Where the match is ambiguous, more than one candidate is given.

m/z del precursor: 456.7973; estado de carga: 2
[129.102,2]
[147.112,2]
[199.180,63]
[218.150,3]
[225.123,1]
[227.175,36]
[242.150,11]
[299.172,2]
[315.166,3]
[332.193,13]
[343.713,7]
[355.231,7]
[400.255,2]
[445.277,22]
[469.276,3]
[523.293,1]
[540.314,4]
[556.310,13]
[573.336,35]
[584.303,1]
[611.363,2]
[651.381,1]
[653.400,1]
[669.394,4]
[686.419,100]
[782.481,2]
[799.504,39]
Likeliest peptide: ILIQLNAK
Est. probability: 99%
Lower-ranked matches: n/a
PTMs: none | Calculated mass: 911.5804 Da | Precursor mass error: -0.4 ppm | Bonds covered: 7 of 7 | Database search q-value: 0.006 | Precursor neutral mass: 911.580 Da
Assignments: [(147.11, "y1 +K"), (218.15, "y2 +A"), (332.19, "y3 +N"), (445.28, "y4 +L"), (573.34, "y5 +Q"), (686.42, "y6 +I"), (343.71, "y6^2"), (799.50, "y7 +L"), (400.26, "y7^2"), (227.18, "b2 +IL"), (129.10, "y1-H2O"), (315.17, "y3-NH3"), (556.31, "y5-NH3"), (669.39, "y6-NH3"), (782.48, "y7-NH3"), (199.18, "a2"), (242.15, "int. IQ"), (299.17, "int. LNA"), (355.23, "int. LIQ"), (469.28, "int. IQLN")]

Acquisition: Source organism: Paramecium triaurelia. Recorded for this sample: strain: 51; material: whole cells; time: about 1.5 h before onset of autogamy; extract: anti-FLAG immunoprecipitation. The digesting enzyme was trypsin. Instrument: LTQ Orbitrap Elite.